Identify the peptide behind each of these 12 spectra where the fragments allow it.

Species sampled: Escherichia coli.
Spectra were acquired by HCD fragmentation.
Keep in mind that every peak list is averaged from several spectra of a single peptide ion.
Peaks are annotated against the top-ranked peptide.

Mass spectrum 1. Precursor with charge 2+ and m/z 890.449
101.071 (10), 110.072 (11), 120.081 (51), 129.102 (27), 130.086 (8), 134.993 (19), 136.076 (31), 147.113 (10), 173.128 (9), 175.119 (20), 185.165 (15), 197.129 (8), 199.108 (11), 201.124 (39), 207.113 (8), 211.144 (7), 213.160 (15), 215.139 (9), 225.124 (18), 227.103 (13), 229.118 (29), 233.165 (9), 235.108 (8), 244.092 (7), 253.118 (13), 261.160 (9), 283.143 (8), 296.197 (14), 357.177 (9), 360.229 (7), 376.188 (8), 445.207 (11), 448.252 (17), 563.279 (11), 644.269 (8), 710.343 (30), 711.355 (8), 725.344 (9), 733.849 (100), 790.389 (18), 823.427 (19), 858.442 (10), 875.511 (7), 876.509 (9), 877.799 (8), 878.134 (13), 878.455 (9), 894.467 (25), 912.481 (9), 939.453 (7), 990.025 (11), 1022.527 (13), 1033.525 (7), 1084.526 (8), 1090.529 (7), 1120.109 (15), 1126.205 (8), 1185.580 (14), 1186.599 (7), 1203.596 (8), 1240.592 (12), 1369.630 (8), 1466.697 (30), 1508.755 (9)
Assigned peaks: 175.119 is y1; 448.252 is y4; 563.279 is y5; 710.343 is y6; 823.427 is y7; 894.467 is y8; 1022.527 is y9; 1240.592 is y10; 1369.630 is y11; 1466.697 is y12; 733.849 is y12++; 790.389 is y13++; 201.124 is b2; 725.344 is y12-NH3++; 296.197 is b3-H2O; 939.453 is b8-H2O; 173.128 is a2; 199.108 is internal-PE-CO; 211.144 is internal-LP; 227.103 is internal-PE; 233.165 is internal-IF-CO; 261.160 is internal-IF; 376.188 is internal-IFD; 644.269 is internal-PEW[Dioxidation]QA; 101.071 is Q immonium; 120.081 is F immonium; 711.355 is y6 isotope
Sequence: LSLPEW[Dioxidation]QAIFDSVSR (99%)
Mods: dioxidation on W6

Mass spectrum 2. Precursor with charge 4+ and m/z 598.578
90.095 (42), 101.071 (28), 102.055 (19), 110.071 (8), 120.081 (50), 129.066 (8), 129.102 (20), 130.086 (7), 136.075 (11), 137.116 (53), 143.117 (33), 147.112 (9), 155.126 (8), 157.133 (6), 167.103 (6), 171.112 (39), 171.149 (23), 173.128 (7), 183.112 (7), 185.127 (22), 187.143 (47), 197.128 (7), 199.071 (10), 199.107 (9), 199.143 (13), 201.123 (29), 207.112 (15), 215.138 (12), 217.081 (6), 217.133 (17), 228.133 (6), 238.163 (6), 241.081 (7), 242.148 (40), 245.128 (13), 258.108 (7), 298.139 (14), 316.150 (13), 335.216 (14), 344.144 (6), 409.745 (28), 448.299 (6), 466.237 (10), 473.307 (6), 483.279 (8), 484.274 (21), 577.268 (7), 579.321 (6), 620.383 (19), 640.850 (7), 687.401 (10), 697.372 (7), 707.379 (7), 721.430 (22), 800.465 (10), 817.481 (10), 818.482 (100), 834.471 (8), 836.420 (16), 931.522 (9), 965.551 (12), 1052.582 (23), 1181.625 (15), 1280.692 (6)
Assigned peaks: 185.127 is y1; 242.148 is y2; 484.274 is y4; 620.383 is y5; 721.430 is y6; 818.482 is y7; 409.745 is y7++; 965.551 is y8; 483.279 is y8++; 1052.582 is y9; 1181.625 is y10; 1280.692 is y11; 640.850 is y11++; 800.465 is y7-H2O; 298.139 is internal-VES-H2O; 316.150 is internal-VES; 335.216 is internal-PTK[Label:13C(6)15N(2)]; 344.144 is internal-DDL; 448.299 is internal-PTK[Label:13C(6)15N(2)]I; 101.071 is Q immonium; 102.055 is E immonium; 120.081 is F immonium
Sequence: VKDDLQELAVVESFPTK[Label:13C(6)15N(2)]IEGR[Label:13C(6)15N(4)] (99%)
Mods: a heavy SILAC label on K17 and a heavy SILAC label on R21
Source protein: Translation initiation factor IF-3 (infC, P0A707)
Residues: 148-168
Taxon: Escherichia coli

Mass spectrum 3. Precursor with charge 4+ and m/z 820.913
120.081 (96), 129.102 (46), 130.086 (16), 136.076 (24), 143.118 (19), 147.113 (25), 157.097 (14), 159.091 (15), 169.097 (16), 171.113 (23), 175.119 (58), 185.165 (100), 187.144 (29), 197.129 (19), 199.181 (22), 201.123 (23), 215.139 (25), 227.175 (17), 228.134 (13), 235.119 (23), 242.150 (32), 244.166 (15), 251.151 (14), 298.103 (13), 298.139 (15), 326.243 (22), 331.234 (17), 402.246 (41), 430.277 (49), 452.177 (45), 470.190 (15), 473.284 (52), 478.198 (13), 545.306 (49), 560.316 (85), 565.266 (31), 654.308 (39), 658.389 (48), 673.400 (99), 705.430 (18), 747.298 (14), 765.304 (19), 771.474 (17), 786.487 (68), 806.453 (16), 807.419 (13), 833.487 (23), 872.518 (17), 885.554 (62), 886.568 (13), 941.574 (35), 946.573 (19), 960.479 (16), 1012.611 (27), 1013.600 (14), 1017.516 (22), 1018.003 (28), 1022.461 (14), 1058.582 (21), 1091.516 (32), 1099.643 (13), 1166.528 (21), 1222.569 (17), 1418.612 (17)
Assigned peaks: 175.119 is y1; 430.277 is y4; 545.306 is y5; 658.389 is y6; 771.474 is y7; 872.518 is y8; 1058.582 is y10; 326.243 is b3; 185.165 is a2; 228.134 is internal-GAV; 478.198 is internal-PHQD
Sequence: IVILPHQDLC[Carbamidomethyl]PD[Phospho]GAVLEANSGETILDAALR (90%)
Mods: carbamidomethylation on C10 and phosphorylation on D12
Source protein: 2Fe-2S ferredoxin (fdx, P0A9R4)
Residues: 4-33
Taxon: Escherichia coli

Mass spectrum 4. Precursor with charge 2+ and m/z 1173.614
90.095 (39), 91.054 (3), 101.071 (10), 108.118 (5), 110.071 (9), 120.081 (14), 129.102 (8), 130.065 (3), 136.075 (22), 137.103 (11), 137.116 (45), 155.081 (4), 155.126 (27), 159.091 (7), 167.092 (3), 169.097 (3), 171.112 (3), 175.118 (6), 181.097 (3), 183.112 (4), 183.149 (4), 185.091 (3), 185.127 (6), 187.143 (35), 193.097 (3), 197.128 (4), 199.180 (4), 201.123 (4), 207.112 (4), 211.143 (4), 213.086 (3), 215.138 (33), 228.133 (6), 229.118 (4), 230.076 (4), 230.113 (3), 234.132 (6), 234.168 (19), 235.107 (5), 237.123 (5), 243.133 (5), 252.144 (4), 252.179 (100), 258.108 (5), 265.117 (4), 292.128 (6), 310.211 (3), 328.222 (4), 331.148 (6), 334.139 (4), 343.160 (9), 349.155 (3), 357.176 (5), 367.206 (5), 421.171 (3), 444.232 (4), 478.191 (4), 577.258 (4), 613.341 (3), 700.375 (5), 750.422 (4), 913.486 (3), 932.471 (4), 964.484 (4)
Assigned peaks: 155.126 is y1; 252.179 is y2; 367.206 is y3; 613.341 is y5; 700.375 is y6; 964.484 is y8; 215.138 is b2; 328.222 is b3; 750.422 is b7; 913.486 is b8; 137.116 is y1-H2O; 234.168 is y2-H2O; 197.128 is b2-H2O; 310.211 is b3-H2O; 932.471 is b16-NH3++; 187.143 is a2; 185.091 is internal-DP-CO; 201.123 is internal-EV-CO; 207.112 is internal-SF-CO; 213.086 is internal-DP; 228.133 is internal-LN; 229.118 is internal-EV; 230.076 is internal-ND; 230.113 is internal-QE-CO; 235.107 is internal-SF; 237.123 is internal-TY-CO; 252.144 is internal-DK[Label:13C(6)15N(2)]; 258.108 is internal-QE; 265.117 is internal-TY; 292.128 is internal-YQ; 343.160 is internal-LND; 349.155 is internal-GYQ; 357.176 is internal-QEV; 421.171 is internal-YQE; 478.191 is internal-GYQE; 101.071 is Q immonium; 120.081 is F immonium; 136.075 is Y immonium
Sequence: TLLNDK[Label:13C(6)15N(2)]GYQEVITYSFVDPK[Label:13C(6)15N(2)] (99%)
Mods: a heavy SILAC label on K6 and a heavy SILAC label on K20
Source protein: Phenylalanine--tRNA ligase beta subunit (pheT, P07395)
Residues: 500-519
Taxon: Escherichia coli

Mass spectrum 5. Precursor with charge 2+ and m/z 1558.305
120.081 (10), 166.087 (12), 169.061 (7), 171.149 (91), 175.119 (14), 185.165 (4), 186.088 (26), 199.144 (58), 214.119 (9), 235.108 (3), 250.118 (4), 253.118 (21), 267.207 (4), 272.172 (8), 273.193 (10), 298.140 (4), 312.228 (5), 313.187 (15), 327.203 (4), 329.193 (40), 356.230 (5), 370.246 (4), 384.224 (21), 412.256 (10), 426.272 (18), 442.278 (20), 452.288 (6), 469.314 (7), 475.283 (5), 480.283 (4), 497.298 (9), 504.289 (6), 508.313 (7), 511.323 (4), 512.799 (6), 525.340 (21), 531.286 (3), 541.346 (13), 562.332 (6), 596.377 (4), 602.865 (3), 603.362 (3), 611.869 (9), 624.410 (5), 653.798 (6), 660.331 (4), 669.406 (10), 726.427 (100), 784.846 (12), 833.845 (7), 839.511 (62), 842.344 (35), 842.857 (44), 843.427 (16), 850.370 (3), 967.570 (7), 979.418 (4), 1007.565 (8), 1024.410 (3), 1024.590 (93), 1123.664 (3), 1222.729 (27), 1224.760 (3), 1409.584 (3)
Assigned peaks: 175.119 is y1; 272.172 is y2; 329.193 is y3; 442.278 is y4; 541.346 is y5; 669.406 is y6; 726.427 is y7; 839.511 is y8; 967.570 is y9; 1024.590 is y10; 1123.664 is y11; 1222.729 is y12; 1007.565 is y10-NH3; 298.140 is b3-NH3; 171.149 is internal-VV-CO; 186.088 is internal-GQ; 199.144 is internal-VV; 312.228 is internal-VVI; 384.224 is internal-VVGQ; 120.081 is F immonium
Sequence: KGEM[Oxidation]NFDVVIASPDAM[Oxidation]RVVGQLGQVLGPR (90%)
Mods: oxidation on M4 and oxidation on M16
Source protein: Large ribosomal subunit protein uL1 (rplA, P0A7L0)
Residues: 106-134
Taxon: Escherichia coli

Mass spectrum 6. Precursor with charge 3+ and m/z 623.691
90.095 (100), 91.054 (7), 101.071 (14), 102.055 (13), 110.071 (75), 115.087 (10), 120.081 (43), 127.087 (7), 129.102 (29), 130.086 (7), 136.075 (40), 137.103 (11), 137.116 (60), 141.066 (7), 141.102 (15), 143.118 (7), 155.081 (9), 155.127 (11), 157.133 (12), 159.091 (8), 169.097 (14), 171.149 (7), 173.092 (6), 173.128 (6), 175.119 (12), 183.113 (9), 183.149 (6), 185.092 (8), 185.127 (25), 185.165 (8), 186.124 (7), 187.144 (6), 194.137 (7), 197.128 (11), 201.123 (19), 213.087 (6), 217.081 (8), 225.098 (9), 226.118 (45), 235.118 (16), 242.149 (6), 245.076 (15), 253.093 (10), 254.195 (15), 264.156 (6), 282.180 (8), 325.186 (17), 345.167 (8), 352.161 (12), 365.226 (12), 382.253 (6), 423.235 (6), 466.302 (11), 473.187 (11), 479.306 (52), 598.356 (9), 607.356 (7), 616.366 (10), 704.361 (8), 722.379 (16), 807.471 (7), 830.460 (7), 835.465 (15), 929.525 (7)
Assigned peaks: 155.127 is y1; 254.195 is y2; 382.253 is y3; 479.306 is y4; 616.366 is y5; 830.460 is y7; 929.525 is y8; 137.116 is y1-H2O; 365.226 is y3-NH3; 235.118 is b4-NH3++; 325.186 is internal-PQV; 352.161 is internal-VDH; 473.187 is internal-DELD; 101.071 is Q immonium; 102.055 is E immonium; 110.071 is H immonium
Sequence: KLDELDLIVVDHPQVK[Label:13C(6)15N(2)] (90%)
Mods: a heavy SILAC label on K16
Source protein: Putative glucose-6-phosphate 1-epimerase (yeaD, P39173)
Residues: 22-37
Taxon: Escherichia coli

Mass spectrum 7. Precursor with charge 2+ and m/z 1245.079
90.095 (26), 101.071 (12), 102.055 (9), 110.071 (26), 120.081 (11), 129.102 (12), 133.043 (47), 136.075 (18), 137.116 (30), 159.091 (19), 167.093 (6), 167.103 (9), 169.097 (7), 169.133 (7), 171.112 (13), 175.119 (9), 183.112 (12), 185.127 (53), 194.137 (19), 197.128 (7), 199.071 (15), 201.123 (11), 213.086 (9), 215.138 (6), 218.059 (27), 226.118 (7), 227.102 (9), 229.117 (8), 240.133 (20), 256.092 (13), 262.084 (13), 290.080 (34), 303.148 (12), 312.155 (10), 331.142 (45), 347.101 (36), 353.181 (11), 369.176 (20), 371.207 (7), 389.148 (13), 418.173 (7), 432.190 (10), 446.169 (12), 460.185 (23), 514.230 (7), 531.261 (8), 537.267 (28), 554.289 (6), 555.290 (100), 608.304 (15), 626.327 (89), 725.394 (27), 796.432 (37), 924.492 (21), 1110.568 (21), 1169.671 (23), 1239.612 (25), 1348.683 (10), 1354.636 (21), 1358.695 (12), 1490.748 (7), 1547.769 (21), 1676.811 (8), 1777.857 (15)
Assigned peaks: 171.112 is b1; 331.142 is b3; 460.185 is b4; 303.148 is a3; 432.190 is a4; 101.071 is Q immonium; 102.055 is E immonium; 159.091 is W immonium
Sequence: [Carbamidomethyl]-LGCEVT[Carbamidomethyl]EGK[Carbamidomethyl]DEWQAVAPSWR[Carbamidomethyl] (30%); else LGCE[Carbamidomethyl]VT[Carbamidomethyl]EGK[Carbamidomethyl]DEWQAVAPSWR[Carbamidomethyl] (5%); else [Carbamidomethyl]-LGCEVT[Carbamidomethyl]E[Carbamidomethyl]GKDEWQAVAPSWR[Carbamidomethyl] (5%); else [Carbamidomethyl]-LGCEVT[Carbamidomethyl]EGKDE[Carbamidomethyl]WQAVAPSWR[Carbamidomethyl] (5%)

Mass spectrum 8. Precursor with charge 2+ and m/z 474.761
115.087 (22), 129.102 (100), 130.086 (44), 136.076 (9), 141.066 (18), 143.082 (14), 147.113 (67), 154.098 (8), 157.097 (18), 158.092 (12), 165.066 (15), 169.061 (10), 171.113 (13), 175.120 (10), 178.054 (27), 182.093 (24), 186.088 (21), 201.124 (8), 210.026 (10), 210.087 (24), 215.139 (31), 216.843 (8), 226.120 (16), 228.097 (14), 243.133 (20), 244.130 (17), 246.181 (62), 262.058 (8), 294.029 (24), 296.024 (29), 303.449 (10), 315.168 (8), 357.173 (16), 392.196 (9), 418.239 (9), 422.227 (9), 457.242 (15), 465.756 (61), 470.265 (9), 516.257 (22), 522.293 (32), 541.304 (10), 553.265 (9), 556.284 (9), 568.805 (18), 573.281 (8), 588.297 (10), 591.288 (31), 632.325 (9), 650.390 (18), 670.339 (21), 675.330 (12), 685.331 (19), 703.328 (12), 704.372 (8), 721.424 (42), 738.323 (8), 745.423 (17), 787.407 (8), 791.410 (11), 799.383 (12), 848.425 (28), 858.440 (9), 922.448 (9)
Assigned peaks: 147.113 is y1; 246.181 is y2; 522.293 is y4; 650.390 is y5; 721.424 is y6; 418.239 is y7++; 228.097 is b2; 129.102 is y1-H2O; 130.086 is y1-NH3; 210.087 is b2-H2O; 556.284 is b5-H2O; 685.331 is b6-H2O; 465.756 is parent-H2O++
Sequence: [Acetyl]-ANAKFEVK (99%)
Mods: acetylation on the N-terminus
Source protein: Large ribosomal subunit protein uL10 (rplJ, P0A7J3)
Residues: 102-109
Taxon: Escherichia coli

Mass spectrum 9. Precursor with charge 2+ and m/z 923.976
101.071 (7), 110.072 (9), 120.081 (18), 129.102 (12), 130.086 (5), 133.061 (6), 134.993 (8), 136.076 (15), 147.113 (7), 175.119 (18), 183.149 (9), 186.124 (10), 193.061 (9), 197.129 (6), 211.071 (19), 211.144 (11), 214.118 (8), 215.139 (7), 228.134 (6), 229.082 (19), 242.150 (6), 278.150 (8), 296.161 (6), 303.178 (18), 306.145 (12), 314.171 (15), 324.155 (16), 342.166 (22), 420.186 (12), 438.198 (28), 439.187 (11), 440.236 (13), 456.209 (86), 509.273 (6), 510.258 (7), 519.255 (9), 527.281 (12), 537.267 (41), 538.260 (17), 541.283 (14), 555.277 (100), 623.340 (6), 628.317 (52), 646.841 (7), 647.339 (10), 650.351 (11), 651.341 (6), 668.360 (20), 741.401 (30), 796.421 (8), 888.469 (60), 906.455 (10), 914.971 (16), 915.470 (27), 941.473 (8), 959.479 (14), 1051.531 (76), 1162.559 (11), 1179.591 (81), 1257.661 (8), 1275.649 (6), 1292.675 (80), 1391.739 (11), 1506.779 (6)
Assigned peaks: 175.119 is y1; 303.178 is y3; 440.236 is y4; 541.283 is y5; 628.317 is y6; 741.401 is y7; 888.469 is y8; 1051.531 is y9; 1179.591 is y10; 1292.675 is y11; 646.841 is y11++; 1391.739 is y12; 229.082 is b2; 342.166 is b3; 456.209 is b4; 555.277 is b5; 668.360 is b6; 796.421 is b7; 959.479 is b8; 1162.559 is y10-NH3; 1275.649 is y11-NH3; 211.071 is b2-H2O; 324.155 is b3-H2O; 438.198 is b4-H2O; 439.187 is b4-NH3; 537.267 is b5-H2O; 650.351 is b6-H2O; 651.341 is b6-NH3; 941.473 is b8-H2O; 314.171 is a3; 527.281 is a5; 914.971 is parent-H2O++; 915.470 is parent-NH3++; 186.124 is internal-NV-CO; 214.118 is internal-NV; 228.134 is internal-LN; 242.150 is internal-LQ; 101.071 is Q immonium; 110.072 is H immonium; 120.081 is F immonium; 136.076 is Y immonium; 647.339 is y11++ isotope
Sequence: [Acetyl]-EGLNVLQYFISTHGAR (99%)
Mods: acetylation on the N-terminus
Source protein: DNA-directed RNA polymerase subunit beta' (rpoC, P0A8T7)
Residues: 765-780
Taxon: Escherichia coli

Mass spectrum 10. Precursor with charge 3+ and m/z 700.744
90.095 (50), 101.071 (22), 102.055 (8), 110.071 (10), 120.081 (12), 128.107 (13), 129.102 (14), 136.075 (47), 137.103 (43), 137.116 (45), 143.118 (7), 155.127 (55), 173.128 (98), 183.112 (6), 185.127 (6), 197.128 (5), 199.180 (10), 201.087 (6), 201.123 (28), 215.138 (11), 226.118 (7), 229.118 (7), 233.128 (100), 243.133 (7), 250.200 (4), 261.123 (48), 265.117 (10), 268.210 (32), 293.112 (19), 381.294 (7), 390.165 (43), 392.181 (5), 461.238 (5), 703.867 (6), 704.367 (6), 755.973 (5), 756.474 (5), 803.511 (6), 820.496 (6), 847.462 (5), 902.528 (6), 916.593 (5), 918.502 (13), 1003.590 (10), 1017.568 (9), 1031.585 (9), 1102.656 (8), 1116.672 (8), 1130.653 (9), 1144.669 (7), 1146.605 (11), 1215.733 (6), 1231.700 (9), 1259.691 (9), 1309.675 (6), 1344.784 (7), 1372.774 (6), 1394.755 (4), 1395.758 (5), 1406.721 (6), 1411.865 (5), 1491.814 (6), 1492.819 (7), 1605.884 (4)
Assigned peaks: 155.127 is y1; 268.210 is y2; 381.294 is y3; 1411.865 is y13; 755.973 is y14++; 820.496 is y15++; 201.123 is b2; 461.238 is b4; 137.116 is y1-H2O; 250.200 is y2-H2O; 183.112 is b2-H2O; 173.128 is a2; 390.165 is internal-PYE; 392.181 is internal-YEV; 101.071 is Q immonium; 102.055 is E immonium; 136.075 is Y immonium; 756.474 is y14++ isotope
Sequence: TVPYEVAEIR[Label:13C(6)15N(4)]PQVGGIIIK[Label:13C(6)15N(2)] (90%)
Mods: a heavy SILAC label on R10 and a heavy SILAC label on K19
Source protein: Multidrug resistance protein MdtE (mdtE, P37636)
Residues: 56-74
Taxon: Escherichia coli

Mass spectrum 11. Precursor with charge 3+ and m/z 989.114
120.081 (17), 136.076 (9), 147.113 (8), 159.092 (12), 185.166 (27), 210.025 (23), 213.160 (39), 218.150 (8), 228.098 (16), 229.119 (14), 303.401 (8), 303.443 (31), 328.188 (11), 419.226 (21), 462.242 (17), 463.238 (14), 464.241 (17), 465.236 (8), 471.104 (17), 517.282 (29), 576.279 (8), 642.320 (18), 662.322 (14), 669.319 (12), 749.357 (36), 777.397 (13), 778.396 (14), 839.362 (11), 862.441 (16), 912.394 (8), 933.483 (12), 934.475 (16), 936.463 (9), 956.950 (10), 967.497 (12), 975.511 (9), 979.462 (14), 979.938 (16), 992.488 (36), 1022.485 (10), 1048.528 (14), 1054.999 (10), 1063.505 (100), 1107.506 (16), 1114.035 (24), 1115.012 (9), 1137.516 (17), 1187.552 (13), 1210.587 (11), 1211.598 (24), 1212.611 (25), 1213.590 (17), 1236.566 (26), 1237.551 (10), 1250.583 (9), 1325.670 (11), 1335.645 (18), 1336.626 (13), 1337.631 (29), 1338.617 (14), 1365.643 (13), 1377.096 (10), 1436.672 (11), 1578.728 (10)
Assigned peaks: 778.396 is y6; 1022.485 is y8; 1137.516 is y9; 1250.583 is y10; 1337.631 is y11; 669.319 is y11++; 936.463 is y16++; 979.938 is y17++; 1377.096 is y24++; 213.160 is b2; 839.362 is b7; 1054.999 is y19-H2O++; 185.166 is a2; 120.081 is F immonium; 1338.617 is y11 isotope
Sequence: LVMSC[Carbamidomethyl]M[Oxidation]TPASDGTF[Deamidated]ISIDDEEAKQFR (65%); else LVM[Oxidation]SC[Carbamidomethyl]MTPASDGTF[Deamidated]ISIDDEEAKQFR (20%)
Source protein: NADH-quinone oxidoreductase subunit G (nuoG, P33602)
Residues: 63-88
Taxon: Escherichia coli

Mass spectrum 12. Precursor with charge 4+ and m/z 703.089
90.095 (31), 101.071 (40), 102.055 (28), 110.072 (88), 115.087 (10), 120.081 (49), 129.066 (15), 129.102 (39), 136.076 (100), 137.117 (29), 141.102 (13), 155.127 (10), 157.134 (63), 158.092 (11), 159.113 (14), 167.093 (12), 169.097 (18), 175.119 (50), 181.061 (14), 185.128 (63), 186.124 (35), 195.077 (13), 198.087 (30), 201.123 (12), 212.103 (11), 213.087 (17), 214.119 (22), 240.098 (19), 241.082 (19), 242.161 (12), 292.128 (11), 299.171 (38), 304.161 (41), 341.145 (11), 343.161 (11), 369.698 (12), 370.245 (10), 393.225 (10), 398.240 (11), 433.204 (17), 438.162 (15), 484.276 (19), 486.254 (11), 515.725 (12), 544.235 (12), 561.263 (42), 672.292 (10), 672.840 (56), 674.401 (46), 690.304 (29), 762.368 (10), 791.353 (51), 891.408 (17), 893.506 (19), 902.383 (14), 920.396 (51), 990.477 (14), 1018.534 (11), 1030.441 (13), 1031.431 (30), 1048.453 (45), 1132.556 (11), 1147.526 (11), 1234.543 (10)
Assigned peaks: 175.119 is y1; 304.161 is y2; 433.204 is y3; 561.263 is y4; 690.304 is y5; 791.353 is y6; 920.396 is y7; 1048.453 is y8; 1147.526 is y9; 1234.543 is y10; 158.092 is y1-NH3; 544.235 is y4-NH3; 672.292 is y5-H2O; 902.383 is y7-H2O; 1030.441 is y8-H2O; 1031.431 is y8-NH3; 515.725 is y8-H2O++; 101.071 is a1; 299.171 is internal-ALN; 343.161 is internal-NVE; 398.240 is internal-ALNV; 102.055 is E immonium
Sequence: QAQQEAK[Label:13C(6)15N(2)]ALNVEEQSVQETEQEER (90%)
Mods: a heavy SILAC label on K7
Source protein: Ribonuclease E (rne, P21513)
Residues: 689-712
Taxon: Escherichia coli